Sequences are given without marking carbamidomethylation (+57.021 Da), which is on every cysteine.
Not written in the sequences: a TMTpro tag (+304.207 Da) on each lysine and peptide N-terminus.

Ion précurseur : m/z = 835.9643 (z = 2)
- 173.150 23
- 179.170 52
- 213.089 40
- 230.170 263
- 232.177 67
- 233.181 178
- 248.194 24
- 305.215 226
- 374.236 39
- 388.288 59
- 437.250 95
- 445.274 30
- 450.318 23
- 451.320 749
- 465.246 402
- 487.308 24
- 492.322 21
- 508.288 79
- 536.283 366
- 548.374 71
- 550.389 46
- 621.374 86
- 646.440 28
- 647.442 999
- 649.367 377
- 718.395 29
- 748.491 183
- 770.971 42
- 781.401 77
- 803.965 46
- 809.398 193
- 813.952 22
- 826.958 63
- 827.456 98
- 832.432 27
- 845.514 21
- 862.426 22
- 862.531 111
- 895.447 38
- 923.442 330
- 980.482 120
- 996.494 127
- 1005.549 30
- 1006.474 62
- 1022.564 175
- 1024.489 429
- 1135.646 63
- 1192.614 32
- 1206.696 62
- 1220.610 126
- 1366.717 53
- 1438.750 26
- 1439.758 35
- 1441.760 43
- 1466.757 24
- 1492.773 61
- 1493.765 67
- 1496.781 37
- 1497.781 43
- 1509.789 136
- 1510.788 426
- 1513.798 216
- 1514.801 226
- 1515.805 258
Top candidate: CALCNTPVK - 99%
Formula: C59[13C]14H125N15[15N]4O20S2
Error: -0.0 ppm
Explained intensity: 66%
Cleavages seen: 8 of 8
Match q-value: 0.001
Residues whose order the peaks leave open: none
Assigned peaks: 305.215: intact tag, 437.250: a1, 451.320: y1, 465.246: b1, 508.288: a2, 536.283: b2, 550.389: y2, 621.374: a3, 647.442: y3, 649.367: b3, 748.491: y4, 781.401: a4, 809.398: b4, 826.958: parent-H2O^2, 827.456: parent-NH3^2, 845.514: y5-NH3, 862.531: y5, 895.447: a5, 923.442: b5, 996.494: a6, 1006.474: b6-H2O, 1022.564: y6, 1024.489: b6, 1135.646: y7, 1192.614: a8, 1206.696: y8, 1220.610: b8

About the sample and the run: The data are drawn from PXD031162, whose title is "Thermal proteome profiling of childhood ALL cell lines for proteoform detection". The sample under study is from Homo sapiens. Sample details: material: cells; health: childhood B cell precursor acute lymphoblastic leukemia; extract: soluble protein after heat treatment; fraction: 56. The enzyme used for digestion was trypsin. The instrument in this experiment was Q Exactive HF; ions were fragmented by HCD.